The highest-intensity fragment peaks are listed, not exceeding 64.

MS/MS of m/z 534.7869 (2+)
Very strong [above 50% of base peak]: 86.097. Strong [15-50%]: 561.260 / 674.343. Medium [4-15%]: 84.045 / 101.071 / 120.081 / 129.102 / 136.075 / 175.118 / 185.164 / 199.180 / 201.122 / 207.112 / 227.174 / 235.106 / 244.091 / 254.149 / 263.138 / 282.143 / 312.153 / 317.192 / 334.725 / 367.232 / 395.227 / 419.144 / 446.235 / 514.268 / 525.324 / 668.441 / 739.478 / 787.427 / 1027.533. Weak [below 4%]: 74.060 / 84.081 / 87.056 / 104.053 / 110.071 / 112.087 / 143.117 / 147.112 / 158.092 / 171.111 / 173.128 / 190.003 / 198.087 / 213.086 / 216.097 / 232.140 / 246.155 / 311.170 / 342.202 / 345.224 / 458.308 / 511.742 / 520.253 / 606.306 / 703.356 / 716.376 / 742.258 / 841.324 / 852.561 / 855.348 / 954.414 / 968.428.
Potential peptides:
* (pyro)-QAVLLDEAAR [99%]
PTMs: cyclisation to pyroglutamate on the N-terminus; Formula: C46H77N13O16; Precursor error: -1.8 ppm; Neutral mass: 1067.559 Da; Order taken from the database: Q1-V3
Fragment assignments: [(175.118, "y1+ +R"), (246.155, "y2+ +A"), (317.192, "y3+ +A"), (446.235, "y4+ +E"), (561.260, "y5+ +D"), (674.343, "y6+ +L"), (787.427, "y7+ +L"), (282.143, "b3+ +(pyro)-QAV"), (395.227, "b4+ +L"), (158.092, "y1-NH3+"), (606.306, "b6-NH3+"), (84.045, "a1+"), (254.149, "a3+"), (367.232, "a4+"), (143.117, "int AV-CO"), (171.111, "int AV"), (199.180, "int LL-CO"), (227.174, "int LL"), (342.202, "int LLD"), (86.097, "imm L/I"), (101.071, "imm Q"), (112.087, "imm R-NH3")]

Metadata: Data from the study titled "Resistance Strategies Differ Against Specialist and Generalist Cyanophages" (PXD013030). Recorded for this sample: organism: Synechococcus; treatment: cyanophage infection. Proteins were proteolysed with trypsin. Fragmentation was carried out by HCD, with Q Exactive as the instrument.